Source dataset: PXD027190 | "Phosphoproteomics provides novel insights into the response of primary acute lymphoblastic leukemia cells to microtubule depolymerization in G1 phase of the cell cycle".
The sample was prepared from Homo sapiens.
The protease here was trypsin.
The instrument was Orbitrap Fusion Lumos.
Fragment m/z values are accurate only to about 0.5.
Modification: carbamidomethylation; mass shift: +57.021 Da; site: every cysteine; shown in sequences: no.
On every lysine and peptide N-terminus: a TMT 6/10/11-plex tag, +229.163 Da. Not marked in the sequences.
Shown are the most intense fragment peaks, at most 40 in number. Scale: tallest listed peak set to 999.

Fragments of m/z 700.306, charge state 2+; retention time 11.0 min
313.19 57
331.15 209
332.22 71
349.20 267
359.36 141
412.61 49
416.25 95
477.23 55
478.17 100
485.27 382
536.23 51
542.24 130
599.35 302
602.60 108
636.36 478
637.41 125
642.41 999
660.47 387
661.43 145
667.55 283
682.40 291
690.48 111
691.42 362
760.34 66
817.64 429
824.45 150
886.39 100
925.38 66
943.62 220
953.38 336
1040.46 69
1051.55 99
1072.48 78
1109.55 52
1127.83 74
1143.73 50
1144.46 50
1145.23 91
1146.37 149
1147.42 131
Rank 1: EGS(ph)GGPQESSR
P(correct): 99%
Modified residues: phosphorylation on S3
Elemental formula: C49[13C]4H88N16[15N]O25P
Calculated mass: 1398.5979 Da
Intensity explained: 48%
From protein: Serine/threonine-protein kinase PAK 4 (PAK4, O96013)
Location: 165-175
Protein's organism: Homo sapiens
Neutral mass: 1398.597 Da
Identified fragments: a1 or y3-H2O = 331.15, y3 = 349.20, b1 = 359.36, b2 = 416.25, y4 = 478.17, b3-H3PO4 = 485.27, b4-H3PO4 = 542.24, b5-H3PO4 = 599.35, parent-H2O 2+ = 691.42, y7 = 760.34, y8 = 817.64, b7-H3PO4 = 824.45, y9-H3PO4 = 886.39, y10-H3PO4 = 943.62, b8-H3PO4 = 953.38, b9-H3PO4 = 1040.46, b8 = 1051.55, b10-H3PO4 = 1127.83